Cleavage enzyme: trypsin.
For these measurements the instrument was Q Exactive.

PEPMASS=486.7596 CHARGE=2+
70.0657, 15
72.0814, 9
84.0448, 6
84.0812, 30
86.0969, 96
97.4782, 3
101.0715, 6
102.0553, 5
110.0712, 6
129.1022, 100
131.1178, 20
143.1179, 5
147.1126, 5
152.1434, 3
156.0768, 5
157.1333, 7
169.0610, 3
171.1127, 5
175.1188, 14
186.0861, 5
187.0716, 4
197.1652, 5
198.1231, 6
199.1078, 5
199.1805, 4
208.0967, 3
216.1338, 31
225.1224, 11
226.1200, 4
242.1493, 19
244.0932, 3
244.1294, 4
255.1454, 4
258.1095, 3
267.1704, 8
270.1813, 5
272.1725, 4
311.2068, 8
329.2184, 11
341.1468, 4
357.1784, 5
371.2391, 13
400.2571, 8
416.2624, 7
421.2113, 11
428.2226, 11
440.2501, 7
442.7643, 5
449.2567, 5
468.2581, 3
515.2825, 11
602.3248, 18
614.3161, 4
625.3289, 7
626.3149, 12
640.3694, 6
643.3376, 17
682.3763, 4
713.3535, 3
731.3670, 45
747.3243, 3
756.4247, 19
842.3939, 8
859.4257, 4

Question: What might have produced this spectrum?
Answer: LQEGEQIR
Match confidence: 0.99
Competing matches: none

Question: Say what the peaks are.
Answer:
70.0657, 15 [unknown]
72.0814, 9 [unknown]
84.0448, 6 [E-H2O immonium]
84.0812, 30 [unknown]
86.0969, 96 [L/I immonium]
97.4782, 3 [unknown]
101.0715, 6 [Q immonium]
102.0553, 5 [E immonium]
110.0712, 6 [unknown]
129.1022, 100 [unknown]
131.1178, 20 [unknown]
143.1179, 5 [unknown]
147.1126, 5 [unknown]
152.1434, 3 [unknown]
156.0768, 5 [unknown]
157.1333, 7 [unknown]
169.0610, 3 [unknown]
171.1127, 5 [unknown]
175.1188, 14 [y1]
186.0861, 5 [unknown]
187.0716, 4 [unknown]
197.1652, 5 [unknown]
198.1231, 6 [unknown]
199.1078, 5 [unknown]
199.1805, 4 [unknown]
208.0967, 3 [unknown]
216.1338, 31 [unknown]
225.1224, 11 [b2-NH3]
226.1200, 4 [unknown]
242.1493, 19 [b2]
244.0932, 3 [unknown]
244.1294, 4 [unknown]
255.1454, 4 [unknown]
258.1095, 3 [unknown]
267.1704, 8 [unknown]
270.1813, 5 [unknown]
272.1725, 4 [unknown]
311.2068, 8 [unknown]
329.2184, 11 [unknown]
341.1468, 4 [unknown]
357.1784, 5 [y6-H2O++]
371.2391, 13 [unknown]
400.2571, 8 [unknown]
416.2624, 7 [y3]
421.2113, 11 [y7-H2O++]
428.2226, 11 [unknown]
440.2501, 7 [unknown]
442.7643, 5 [unknown]
449.2567, 5 [unknown]
468.2581, 3 [unknown]
515.2825, 11 [unknown]
602.3248, 18 [y5]
614.3161, 4 [unknown]
625.3289, 7 [unknown]
626.3149, 12 [unknown]
640.3694, 6 [unknown]
643.3376, 17 [unknown]
682.3763, 4 [unknown]
713.3535, 3 [y6-H2O]
731.3670, 45 [y6]
747.3243, 3 [unknown]
756.4247, 19 [unknown]
842.3939, 8 [y7-NH3]
859.4257, 4 [y7]

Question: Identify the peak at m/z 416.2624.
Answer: The ion y3 gives the peak at m/z 416.2624; it corresponds to the last 3 residues (QIR), charge 1+.

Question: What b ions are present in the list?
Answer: b2.

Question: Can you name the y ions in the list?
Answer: y1, y3, y5, y6 and y7.